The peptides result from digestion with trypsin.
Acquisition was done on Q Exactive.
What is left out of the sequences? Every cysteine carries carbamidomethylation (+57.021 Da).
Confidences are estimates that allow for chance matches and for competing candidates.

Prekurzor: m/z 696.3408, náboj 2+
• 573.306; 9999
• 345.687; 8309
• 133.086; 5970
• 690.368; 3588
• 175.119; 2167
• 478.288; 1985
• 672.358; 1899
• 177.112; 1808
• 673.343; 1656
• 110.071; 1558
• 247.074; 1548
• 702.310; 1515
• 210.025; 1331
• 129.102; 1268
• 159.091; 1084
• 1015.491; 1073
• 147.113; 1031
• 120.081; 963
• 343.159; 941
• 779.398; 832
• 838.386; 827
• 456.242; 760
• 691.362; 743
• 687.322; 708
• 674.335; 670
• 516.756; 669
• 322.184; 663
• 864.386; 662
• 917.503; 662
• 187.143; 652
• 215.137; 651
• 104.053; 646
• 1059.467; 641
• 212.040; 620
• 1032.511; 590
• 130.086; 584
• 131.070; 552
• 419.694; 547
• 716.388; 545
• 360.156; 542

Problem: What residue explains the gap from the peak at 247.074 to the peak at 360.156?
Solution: The residue matching the gap of 113.082 is leucine or isoleucine (L/I), residue mass 113.084.

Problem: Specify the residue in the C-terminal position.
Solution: R, arginine.

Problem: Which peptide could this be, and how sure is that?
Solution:
* MDIGGLDPDRFR	99%

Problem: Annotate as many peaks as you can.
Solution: 573.306: y10++; 690.368: y5; 175.119: y1; 478.288: y3; 672.358: y5-H2O; 673.343: y5-NH3; 247.074: b2; 702.310: b7; 1015.491: y9-NH3; 120.081: Imm-F; 343.159: int. DIGG; 516.756: y9++; 322.184: y2; 104.053: Imm-M; 1032.511: y9; 360.156: b3

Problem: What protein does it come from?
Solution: Probable non-ribosomal peptide synthetase (PA2402, Q9I179), residues 1580 to 1591.

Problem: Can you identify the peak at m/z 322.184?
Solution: The ion y2 accounts for m/z 322.184: the last 2 residues (FR), charge 1+.